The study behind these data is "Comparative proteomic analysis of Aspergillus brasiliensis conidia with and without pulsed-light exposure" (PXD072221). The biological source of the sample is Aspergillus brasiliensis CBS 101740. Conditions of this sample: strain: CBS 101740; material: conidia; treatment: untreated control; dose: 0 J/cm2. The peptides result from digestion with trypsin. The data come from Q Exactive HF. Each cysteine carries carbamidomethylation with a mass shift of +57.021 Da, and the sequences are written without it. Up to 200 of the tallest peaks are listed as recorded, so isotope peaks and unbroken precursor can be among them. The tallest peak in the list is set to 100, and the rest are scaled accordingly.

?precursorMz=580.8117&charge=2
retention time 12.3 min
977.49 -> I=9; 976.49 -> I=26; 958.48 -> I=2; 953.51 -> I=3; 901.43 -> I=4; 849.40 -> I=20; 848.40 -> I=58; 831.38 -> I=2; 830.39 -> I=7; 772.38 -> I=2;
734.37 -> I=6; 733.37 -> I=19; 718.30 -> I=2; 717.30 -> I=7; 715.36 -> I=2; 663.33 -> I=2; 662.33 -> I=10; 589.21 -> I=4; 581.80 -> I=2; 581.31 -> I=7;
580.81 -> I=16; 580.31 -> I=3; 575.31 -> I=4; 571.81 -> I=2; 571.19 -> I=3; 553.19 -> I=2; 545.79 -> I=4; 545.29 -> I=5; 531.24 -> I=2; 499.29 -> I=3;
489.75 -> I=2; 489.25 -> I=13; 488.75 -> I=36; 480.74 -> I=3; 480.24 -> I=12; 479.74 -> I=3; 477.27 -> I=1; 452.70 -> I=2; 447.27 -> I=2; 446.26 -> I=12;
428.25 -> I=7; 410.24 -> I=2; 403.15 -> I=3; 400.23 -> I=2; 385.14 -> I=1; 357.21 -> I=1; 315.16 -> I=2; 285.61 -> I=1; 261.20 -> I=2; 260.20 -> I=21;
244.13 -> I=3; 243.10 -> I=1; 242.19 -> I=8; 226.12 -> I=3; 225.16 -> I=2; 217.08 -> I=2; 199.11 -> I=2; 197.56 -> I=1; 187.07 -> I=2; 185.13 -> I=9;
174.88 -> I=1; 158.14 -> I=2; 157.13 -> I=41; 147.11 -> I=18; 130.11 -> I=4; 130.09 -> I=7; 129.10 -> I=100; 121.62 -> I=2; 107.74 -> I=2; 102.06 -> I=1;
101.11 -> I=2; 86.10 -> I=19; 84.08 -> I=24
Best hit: ALKDASEGELK
P(correct): 99%
Modifications: none | Molecular formula: C49H85N13O19 | Calculated mass: 1159.6085 Da | Precursor error: +0.3 ppm | Intensity explained: 90% | Protein: Glyceraldehyde-3-phosphate dehydrogenase (ASPBRDRAFT_196232, A0A1L9UKG1) | Taxon: Aspergillus brasiliensis | Observed mass: 1159.609 Da | Order not shown by the fragments: none
Annotated peaks:
y_1 147.11
y_2 260.20
y_4 446.26
y_5 575.31
y_6 662.33
y_7 733.37
y_8 848.40
y_9 976.49
y_9²⁺ 488.75
y_10²⁺ 545.29
b_2 185.13
b_4 428.25
b_5 499.29
b_7 715.36
b_8 772.38
b_9 901.43
y_1-H2O 129.10
y_1-NH3 130.09
y_2-H2O 242.19
y_8-H2O 830.39
y_9-H2O 958.48
y_9-H2O²⁺ 479.74
y_9-NH3²⁺ 480.24
b_4-H2O 410.24
a_2 157.13
parent-H2O²⁺ 571.81
parent²⁺ 580.81
internal DA 187.07
internal SE 217.08
internal KD 244.13
internal KDA 315.16
internal LKD 357.21
internal DASE 403.15
K-NH3 immonium 84.08
L/I immonium 86.10
K immonium 101.11
E immonium 102.06
y_1-H2O iso1 130.11
a_2 iso1 158.14
y_2 iso1 261.20
y_4 iso1 447.27
y_9-NH3²⁺ iso1 480.74
y_9²⁺ iso1 489.25
y_9²⁺ iso2 489.75
y_10²⁺ iso1 545.79
parent²⁺ iso1 581.31
y_6 iso1 663.33
y_7 iso1 734.37
y_8 iso1 849.40